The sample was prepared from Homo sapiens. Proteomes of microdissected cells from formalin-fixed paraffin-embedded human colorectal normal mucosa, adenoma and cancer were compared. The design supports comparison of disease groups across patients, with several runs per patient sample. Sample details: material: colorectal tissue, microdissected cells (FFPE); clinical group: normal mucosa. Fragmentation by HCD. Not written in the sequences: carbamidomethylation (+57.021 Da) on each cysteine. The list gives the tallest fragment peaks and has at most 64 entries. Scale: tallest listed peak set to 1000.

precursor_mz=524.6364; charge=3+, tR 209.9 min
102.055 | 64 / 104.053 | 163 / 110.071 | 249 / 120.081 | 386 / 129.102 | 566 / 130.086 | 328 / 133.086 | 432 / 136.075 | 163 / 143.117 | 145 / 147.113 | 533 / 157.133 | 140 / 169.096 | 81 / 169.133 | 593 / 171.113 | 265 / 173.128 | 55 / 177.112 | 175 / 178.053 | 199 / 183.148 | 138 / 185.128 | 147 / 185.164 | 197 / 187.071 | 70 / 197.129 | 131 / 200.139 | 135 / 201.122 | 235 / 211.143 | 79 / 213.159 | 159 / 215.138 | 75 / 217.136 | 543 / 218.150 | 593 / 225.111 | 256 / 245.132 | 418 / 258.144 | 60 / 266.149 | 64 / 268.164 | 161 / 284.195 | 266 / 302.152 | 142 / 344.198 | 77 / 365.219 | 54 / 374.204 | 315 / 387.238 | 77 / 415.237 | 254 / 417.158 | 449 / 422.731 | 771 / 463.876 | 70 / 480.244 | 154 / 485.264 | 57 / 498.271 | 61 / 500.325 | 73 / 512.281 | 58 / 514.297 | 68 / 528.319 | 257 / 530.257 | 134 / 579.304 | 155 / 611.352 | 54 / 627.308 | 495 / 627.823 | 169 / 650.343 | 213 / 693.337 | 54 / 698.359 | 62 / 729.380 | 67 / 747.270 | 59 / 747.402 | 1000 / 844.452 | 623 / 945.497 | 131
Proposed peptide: LMVALVTPPAVFDAK
Posterior probability: 0.90
PTMs: none; Formula: C74H122N16O19S; Calculated mass: 1570.8793 Da; Precursor error: +5.1 ppm; Explained intensity: 73%; Backbone bonds with an ion: 12 of 14; From protein: Annexin A3 (ANXA3, P12429); Location: 83-97; Order not shown by the fragments: L1-M2, F12-D13
Matched peaks:
| m/z | ion |
|---|---|
| 104.053 | M immonium |
| 120.081 | F immonium |
| 129.102 | y1-H2O |
| 130.086 | y1-NH3 |
| 143.117 | int VA-CO |
| 147.113 | y1 |
| 157.133 | int AL-CO |
| 169.096 | int PA |
| 171.113 | int VA |
| 185.128 | int AL |
| 185.164 | int LV-CO |
| 187.071 | int DA |
| 200.139 | y2-H2O |
| 201.122 | y2-NH3 |
| 213.159 | int LV |
| 217.136 | a2 |
| 218.150 | y2 |
| 245.132 | b2 |
| 266.149 | int PPA |
| 268.164 | int PAV |
| 284.195 | int VAL |
| 302.152 | int MVA |
| 344.198 | b3 |
| 365.219 | int PPAV |
| 374.204 | y7 2+ |
| 387.238 | a4 |
| 415.237 | b4 |
| 422.731 | y8 2+ |
| 480.244 | y4 |
| 500.325 | a5 |
| 528.319 | b5 |
| 530.257 | int PAVFD |
| 579.304 | y5 |
| 627.308 | int PPAVFD |
| 650.343 | y6 |
| 747.402 | y7 |
| 844.452 | y8 |
| 945.497 | y9 |